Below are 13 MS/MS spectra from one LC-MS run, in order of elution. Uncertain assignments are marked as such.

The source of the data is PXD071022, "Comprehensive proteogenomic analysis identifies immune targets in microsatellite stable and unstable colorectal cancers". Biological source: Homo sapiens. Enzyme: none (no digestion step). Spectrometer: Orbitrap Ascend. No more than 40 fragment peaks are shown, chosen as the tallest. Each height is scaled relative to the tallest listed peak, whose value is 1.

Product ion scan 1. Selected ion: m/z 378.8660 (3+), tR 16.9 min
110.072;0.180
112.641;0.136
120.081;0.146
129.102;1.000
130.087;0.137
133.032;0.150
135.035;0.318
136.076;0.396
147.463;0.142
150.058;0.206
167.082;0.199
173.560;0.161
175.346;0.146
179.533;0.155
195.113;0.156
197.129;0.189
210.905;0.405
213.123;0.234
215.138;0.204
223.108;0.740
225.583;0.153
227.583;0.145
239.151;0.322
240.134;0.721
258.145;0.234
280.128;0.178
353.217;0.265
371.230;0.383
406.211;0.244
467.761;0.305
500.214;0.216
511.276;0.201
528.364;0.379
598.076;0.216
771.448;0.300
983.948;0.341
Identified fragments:
* 150.06 = y1
* 406.21 = y3
* 258.15 = b2
* 371.23 = b3
* 240.13 = b2-H2O
* 353.22 = b3-H2O
Rank 1: KEIETQKQM
Probability: 0.95
Backbone bonds with an ion: 4 of 8
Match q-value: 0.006

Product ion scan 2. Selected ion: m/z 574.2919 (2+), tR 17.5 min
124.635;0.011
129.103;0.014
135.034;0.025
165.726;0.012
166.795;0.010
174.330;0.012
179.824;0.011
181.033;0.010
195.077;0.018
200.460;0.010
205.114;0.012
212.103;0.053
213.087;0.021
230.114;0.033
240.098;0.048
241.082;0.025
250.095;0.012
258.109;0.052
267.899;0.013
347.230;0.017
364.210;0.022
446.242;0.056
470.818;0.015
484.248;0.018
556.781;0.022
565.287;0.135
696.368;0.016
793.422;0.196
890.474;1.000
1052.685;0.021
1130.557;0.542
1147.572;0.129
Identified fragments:
* 696.37 = y5
* 793.42 = y6
* 890.47 = y7
* 258.11 = b2
* 240.10 = b2-H2O
* 241.08 = b2-NH3
* 230.11 = a2
* 565.29 = prec-H2O++
* 1147.57 = prec
Rank 1: QEPPTKREY
Probability: 0.90
Backbone bonds with an ion: 3 of 8
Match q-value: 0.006

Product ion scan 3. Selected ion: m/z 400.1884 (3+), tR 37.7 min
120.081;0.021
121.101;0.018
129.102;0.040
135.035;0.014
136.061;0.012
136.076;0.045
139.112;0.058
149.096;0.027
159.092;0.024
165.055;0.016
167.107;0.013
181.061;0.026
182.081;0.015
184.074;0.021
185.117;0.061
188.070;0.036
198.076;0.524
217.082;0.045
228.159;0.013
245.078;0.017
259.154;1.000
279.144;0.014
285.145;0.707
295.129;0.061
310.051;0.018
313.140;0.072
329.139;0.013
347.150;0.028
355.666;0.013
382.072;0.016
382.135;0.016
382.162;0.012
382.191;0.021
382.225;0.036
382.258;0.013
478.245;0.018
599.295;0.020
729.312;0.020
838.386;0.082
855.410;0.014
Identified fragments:
* 599.30 = y4
* 855.41 = y6
* 245.08 = b2
* 355.67 = y5-NH3++
* 838.39 = y6-NH3
* 217.08 = a2
* 159.09 = immonium W
Rank 1: DEVQQHEKW
Probability: 0.90
Backbone bonds with an ion: 3 of 8
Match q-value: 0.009

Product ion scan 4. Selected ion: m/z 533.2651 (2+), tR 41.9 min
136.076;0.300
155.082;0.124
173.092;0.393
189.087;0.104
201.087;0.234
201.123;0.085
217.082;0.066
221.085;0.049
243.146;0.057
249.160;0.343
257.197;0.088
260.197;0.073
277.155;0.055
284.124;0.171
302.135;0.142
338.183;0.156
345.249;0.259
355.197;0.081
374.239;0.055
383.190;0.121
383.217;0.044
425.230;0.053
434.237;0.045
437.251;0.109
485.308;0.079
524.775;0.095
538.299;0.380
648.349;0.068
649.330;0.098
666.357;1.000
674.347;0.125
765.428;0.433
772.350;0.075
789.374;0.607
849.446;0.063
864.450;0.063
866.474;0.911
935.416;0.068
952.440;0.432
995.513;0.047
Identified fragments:
* 260.20 = y2
* 374.24 = y3
* 674.35 = y6
* 789.37 = y7
* 952.44 = y8
* 277.16 = b2
* 772.35 = y7-NH3
* 935.42 = y8-NH3
* 249.16 = a2
* 136.08 = immonium Y
Rank 1: IYDNADNKL
Probability: 0.99
Backbone bonds with an ion: 5 of 8
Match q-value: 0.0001
Likely interfering peptide: AETVQTVRY (2+, m/z 533.78): b2 201.09, b3 302.14, y2 338.18, y3 437.25, y4 538.30, y5 666.36, y6 765.43, y7 866.47, y8 995.51

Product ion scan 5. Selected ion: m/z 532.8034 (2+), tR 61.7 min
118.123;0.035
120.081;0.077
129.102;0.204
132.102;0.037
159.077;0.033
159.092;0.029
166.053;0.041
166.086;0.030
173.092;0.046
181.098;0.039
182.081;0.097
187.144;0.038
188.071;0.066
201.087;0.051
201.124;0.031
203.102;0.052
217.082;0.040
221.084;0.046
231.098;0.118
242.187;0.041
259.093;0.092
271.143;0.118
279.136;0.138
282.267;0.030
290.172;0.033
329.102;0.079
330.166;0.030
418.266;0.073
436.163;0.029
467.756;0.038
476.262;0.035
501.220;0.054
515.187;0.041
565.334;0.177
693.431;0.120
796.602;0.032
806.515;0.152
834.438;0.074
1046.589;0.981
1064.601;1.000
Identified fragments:
* 132.10 = y1
* 290.17 = y3
* 418.27 = y4
* 565.33 = y5
* 693.43 = y6
* 806.52 = y7
* 259.09 = b2
* 201.12 = y4-NH3++
* 231.10 = a2
* 1064.60 = prec
* 120.08 = immonium F
Rank 1: EELKFKTGL
Probability: 0.99
Backbone bonds with an ion: 6 of 8
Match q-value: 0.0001

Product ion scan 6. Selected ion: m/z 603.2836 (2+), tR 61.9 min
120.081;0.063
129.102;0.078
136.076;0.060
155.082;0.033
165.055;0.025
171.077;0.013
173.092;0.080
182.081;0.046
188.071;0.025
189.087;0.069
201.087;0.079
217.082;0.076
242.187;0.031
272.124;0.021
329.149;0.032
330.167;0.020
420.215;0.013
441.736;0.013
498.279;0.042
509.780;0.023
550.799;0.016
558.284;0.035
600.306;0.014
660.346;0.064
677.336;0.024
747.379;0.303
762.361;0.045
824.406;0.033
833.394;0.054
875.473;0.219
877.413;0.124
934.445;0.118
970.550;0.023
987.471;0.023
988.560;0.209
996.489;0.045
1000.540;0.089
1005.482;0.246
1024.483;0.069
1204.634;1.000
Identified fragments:
* 182.08 = y1
* 329.15 = y2
* 762.36 = y5
* 833.39 = y6
* 934.45 = y7
* 1005.48 = y8
* 201.09 = b2
* 272.12 = b3
* 600.31 = b6
* 877.41 = b8
* 1024.48 = b9
* 987.47 = y8-H2O
* 173.09 = a2
* 996.49 = a9
* 120.08 = immonium F
* 136.08 = immonium Y
Rank 1: AEATARYNFY
Probability: 0.99
Backbone bonds with an ion: 7 of 9
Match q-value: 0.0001
Likely interfering peptide: SELKSGRLEW (2+, m/z 602.82): b2 217.08, b3 330.17, y5 660.35, y6 747.38, y7 875.47, y8 988.56, b9 1000.54

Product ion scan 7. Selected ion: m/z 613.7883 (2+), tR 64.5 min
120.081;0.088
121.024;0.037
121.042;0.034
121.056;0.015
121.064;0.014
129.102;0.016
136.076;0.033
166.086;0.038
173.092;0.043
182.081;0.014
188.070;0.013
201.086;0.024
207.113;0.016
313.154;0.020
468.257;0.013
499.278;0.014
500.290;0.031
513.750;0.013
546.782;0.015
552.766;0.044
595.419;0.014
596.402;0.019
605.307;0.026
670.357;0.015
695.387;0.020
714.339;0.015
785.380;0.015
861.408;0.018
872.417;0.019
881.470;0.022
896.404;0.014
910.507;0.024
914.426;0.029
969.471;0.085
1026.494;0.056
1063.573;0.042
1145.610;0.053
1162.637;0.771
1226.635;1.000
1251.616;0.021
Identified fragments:
* 166.09 = y1
* 313.15 = y2
* 670.36 = y5
* 785.38 = y6
* 872.42 = y7
* 969.47 = y8
* 1026.49 = y9
* 513.75 = y9++
* 201.09 = b2
* 914.43 = b9
* 896.40 = b9-H2O
* 173.09 = a2
* 120.08 = immonium F
Rank 1: AEGPSDTKQFF
Probability: 0.99
Backbone bonds with an ion: 7 of 10
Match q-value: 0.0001

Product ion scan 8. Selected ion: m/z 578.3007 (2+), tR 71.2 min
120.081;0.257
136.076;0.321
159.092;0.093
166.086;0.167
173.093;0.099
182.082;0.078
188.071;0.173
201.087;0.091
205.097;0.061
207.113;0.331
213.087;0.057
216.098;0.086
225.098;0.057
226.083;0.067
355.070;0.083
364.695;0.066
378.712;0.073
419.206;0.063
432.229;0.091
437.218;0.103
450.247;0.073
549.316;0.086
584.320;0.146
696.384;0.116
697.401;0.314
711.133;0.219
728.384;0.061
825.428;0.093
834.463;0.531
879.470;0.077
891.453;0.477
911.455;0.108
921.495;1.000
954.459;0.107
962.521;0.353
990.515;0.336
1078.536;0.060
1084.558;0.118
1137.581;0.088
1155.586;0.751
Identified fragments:
* 166.09 = y1
* 584.32 = y4
* 697.40 = y5
* 834.46 = y6
* 921.50 = y7
* 1084.56 = y8
* 728.38 = b6
* 364.70 = b6++
* 891.45 = b7
* 990.52 = b8
* 437.22 = b7-H2O++
* 207.11 = a2
* 962.52 = a8
* 225.10 = SH internal
* 120.08 = immonium F
* 136.08 = immonium Y
Rank 1: AYSHLRYVF
Probability: 0.99
Backbone bonds with an ion: 8 of 8
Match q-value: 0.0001
Likely interfering peptide: AEEEFVQRF (2+, m/z 577.78): b2 201.09, y3 450.25, y4 549.32, y5 696.38, y6 825.43

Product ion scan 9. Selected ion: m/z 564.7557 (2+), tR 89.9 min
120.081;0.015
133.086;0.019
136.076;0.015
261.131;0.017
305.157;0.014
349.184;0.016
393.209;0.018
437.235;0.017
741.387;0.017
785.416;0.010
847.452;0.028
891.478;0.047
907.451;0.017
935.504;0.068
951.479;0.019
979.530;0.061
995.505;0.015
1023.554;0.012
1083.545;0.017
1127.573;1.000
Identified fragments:
* 120.08 = immonium F
* 136.08 = immonium Y
Rank 1: QYLMDNPTF
Probability: 0.60

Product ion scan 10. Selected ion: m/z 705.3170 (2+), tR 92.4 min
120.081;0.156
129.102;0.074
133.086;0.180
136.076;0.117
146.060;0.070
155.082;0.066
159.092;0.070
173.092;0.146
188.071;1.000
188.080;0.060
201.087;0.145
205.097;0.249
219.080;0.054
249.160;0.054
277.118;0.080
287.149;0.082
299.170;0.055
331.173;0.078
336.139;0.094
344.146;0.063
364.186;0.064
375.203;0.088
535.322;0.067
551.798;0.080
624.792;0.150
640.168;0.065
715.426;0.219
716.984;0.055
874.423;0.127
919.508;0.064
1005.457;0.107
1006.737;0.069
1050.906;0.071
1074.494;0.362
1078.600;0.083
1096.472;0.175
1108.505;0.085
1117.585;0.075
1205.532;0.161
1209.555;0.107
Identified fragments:
* 205.10 = y1
* 336.14 = y2
* 1096.47 = y9
* 1209.56 = y10
* 201.09 = b2
* 1074.49 = b10
* 1205.53 = b11
* 173.09 = a2
* 344.15 = LDD internal
* 159.09 = immonium W
Rank 1: AELDDKSISDMW
Probability: 0.90
Backbone bonds with an ion: 4 of 11
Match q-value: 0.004

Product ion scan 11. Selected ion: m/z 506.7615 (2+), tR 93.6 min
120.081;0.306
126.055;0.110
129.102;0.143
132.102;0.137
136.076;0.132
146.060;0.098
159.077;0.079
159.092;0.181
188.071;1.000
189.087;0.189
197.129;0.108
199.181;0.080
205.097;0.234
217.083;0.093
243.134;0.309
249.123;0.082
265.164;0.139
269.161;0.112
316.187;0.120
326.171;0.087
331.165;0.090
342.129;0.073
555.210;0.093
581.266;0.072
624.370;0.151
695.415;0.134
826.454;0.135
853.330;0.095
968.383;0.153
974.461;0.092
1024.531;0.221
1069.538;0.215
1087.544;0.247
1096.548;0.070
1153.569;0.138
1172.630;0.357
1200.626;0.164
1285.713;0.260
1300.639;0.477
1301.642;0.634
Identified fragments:
* 132.10 = y1
* 269.16 = y2
* 624.37 = y5
* 695.42 = y6
* 826.45 = y7
* 159.08 = a2
Rank 1: GEMAIELHL
Probability: 0.90
Backbone bonds with an ion: 5 of 8
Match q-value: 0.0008

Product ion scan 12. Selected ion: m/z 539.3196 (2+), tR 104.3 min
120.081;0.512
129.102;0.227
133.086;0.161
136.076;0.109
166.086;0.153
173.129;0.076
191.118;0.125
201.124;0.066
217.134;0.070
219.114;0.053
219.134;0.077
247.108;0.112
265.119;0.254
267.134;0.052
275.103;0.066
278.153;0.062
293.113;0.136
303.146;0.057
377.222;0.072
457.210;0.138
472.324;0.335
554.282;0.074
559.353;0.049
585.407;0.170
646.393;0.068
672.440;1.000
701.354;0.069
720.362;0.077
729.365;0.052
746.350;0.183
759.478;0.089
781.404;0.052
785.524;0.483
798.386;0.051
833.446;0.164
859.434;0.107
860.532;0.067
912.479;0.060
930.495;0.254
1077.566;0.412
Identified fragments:
* 472.32 = y4
* 585.41 = y5
* 672.44 = y6
* 785.52 = y7
* 293.11 = b2
* 275.10 = b2-H2O
* 265.12 = a2
* 136.08 = immonium Y
Rank 1: EYISIALRI
Probability: 0.99
Backbone bonds with an ion: 4 of 8
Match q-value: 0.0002

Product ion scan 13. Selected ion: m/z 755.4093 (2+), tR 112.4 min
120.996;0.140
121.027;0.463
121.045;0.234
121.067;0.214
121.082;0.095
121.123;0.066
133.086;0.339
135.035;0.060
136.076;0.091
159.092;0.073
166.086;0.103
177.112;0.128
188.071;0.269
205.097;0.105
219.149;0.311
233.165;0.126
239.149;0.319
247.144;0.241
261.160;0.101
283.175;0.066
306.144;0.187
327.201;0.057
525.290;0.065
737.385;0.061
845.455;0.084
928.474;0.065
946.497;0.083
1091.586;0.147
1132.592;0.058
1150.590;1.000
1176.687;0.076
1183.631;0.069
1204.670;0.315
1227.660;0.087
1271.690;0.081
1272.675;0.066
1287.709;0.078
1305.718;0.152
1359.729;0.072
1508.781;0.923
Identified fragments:
* 205.10 = y1
* 306.14 = y2
* 1150.59 = y9
* 247.14 = b2
* 1091.59 = b9
* 1204.67 = b10
* 1305.72 = b11
* 1287.71 = b11-H2O
* 219.15 = a2
* 136.08 = immonium Y
* 159.09 = immonium W
Rank 1: VFIPYRESVLTW
Probability: 0.90
Backbone bonds with an ion: 5 of 11
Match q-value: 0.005